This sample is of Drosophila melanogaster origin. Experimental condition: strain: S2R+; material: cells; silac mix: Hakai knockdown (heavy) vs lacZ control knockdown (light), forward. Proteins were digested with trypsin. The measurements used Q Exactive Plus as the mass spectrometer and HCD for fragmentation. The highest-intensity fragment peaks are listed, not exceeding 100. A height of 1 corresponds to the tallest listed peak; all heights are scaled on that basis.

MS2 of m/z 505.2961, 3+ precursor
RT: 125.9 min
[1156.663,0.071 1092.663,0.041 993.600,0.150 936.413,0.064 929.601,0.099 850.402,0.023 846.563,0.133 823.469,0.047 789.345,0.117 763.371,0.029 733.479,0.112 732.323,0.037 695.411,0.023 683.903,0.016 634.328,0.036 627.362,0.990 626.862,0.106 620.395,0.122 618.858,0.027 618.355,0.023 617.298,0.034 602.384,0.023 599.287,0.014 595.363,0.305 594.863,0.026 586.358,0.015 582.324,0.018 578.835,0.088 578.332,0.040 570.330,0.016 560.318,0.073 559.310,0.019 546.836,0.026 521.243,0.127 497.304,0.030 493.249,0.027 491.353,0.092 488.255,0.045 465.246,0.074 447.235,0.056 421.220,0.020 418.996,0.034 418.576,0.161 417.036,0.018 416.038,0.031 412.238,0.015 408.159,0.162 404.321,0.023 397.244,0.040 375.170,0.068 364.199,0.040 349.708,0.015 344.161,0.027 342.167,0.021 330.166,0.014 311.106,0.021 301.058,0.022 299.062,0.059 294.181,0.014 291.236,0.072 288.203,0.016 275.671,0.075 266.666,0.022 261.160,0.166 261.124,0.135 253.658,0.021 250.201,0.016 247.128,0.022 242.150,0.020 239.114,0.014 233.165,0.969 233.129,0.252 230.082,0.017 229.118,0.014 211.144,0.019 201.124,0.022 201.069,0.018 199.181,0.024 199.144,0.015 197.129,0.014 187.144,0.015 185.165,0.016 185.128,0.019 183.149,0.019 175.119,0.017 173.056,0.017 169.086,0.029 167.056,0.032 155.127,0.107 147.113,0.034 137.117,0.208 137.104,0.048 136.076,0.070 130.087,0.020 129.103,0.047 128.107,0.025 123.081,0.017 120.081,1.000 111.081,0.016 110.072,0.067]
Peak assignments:
| m/z | ion |
|---|---|
| 155.127 | y1 +K[Label:13C(6)15N(2)] |
| 291.236 | y2 +K[Label:13C(6)15N(2)] |
| 404.321 | y3 +L |
| 491.353 | y4 +S |
| 620.395 | y5 +E |
| 733.479 | y6 +L |
| 846.563 | y7 +I |
| 993.600 | y8 +M[Oxidation] |
| 497.304 | y8²⁺ |
| 1156.663 | y9 +Y |
| 578.835 | y9²⁺ |
| 627.362 | y10²⁺ +P |
| 418.576 | y10³⁺ |
| 683.903 | y11²⁺ +I |
| 261.160 | b2 +FI |
| 137.117 | y1-H2O |
| 602.384 | y5-H2O |
| 929.601 | y8-CH4SO |
| 1092.663 | y9-CH4SO |
| 546.836 | y9-CH4SO²⁺ |
| 595.363 | y10-CH4SO²⁺ |
| 618.355 | y10-H2O²⁺ |
| 233.165 | a2 |
| 183.149 | IP-CO internal |
| 201.124 | SL internal |
| 211.144 | IP internal |
| 233.129 | PY-CO internal |
| 250.201 | LK[Label:13C(6)15N(2)] internal |
| 261.124 | PY internal |
| 311.106 | YM[Oxidation] internal |
| 330.166 | LES internal |
| 408.159 | PYM[Oxidation] internal |
| 521.243 | IPYM[Oxidation] internal |
| 634.328 | PYM[Oxidation]IL internal |
| 763.371 | PYM[Oxidation]ILE internal |
| 120.081 | imm(F) |
| 136.076 | imm(Y) |
| 618.858 | y10-H2O²⁺ iso1 |
What it could be:
1) FIPYM[Oxidation]ILESLK[Label:13C(6)15N(2)]K[Label:13C(6)15N(2)], probability 0.99
Calculated mass: 1512.8597 Da
Precursor mass error: +4.5 ppm
Explained intensity: 75%
Bond coverage: 11 of 11
From protein: Maternal protein exuperantia (exu, P28750)
Location: 143-154
Protein's organism: Drosophila melanogaster
Precursor neutral mass: 1512.866 Da